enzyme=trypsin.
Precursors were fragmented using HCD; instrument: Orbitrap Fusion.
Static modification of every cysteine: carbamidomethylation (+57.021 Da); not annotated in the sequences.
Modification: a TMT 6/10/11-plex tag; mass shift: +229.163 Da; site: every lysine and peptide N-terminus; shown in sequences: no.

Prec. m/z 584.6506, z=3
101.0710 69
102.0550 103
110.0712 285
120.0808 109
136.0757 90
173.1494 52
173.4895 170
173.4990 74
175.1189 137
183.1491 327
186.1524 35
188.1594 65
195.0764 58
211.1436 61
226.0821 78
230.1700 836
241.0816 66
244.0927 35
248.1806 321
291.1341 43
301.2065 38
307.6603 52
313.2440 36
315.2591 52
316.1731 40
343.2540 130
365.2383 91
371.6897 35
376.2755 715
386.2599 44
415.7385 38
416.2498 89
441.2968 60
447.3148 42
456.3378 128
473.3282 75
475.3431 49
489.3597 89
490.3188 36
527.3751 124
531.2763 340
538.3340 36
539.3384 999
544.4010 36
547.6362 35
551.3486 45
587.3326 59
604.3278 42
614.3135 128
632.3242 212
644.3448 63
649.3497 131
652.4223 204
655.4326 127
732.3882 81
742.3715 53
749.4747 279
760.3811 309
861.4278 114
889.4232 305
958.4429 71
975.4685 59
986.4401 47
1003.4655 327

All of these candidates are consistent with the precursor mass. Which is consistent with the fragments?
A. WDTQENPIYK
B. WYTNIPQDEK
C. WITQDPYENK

A = WDTQENPIYK.

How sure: 99%
Assignments: 376.2755 y1 +K, 539.3384 y2 +Y, 652.4223 y3 +I, 749.4747 y4 +P, 416.2498 b1 +W, 531.2763 b2 +D, 632.3242 b3 +T, 760.3811 b4 +Q, 889.4232 b5 +E, 1003.4655 b6 +N, 614.3135 b3-H2O, 742.3715 b4-H2O, 986.4401 b6-NH3, 604.3278 a3, 732.3882 a4, 861.4278 a5, 975.4685 a6, 183.1491 int(PI-CO), 211.1436 int(PI), 226.0821 int(EN-H2O), 244.0927 int(EN), 101.0710 immonium Q, 102.0550 immonium E, 136.0757 immonium Y, 230.1700 tag ion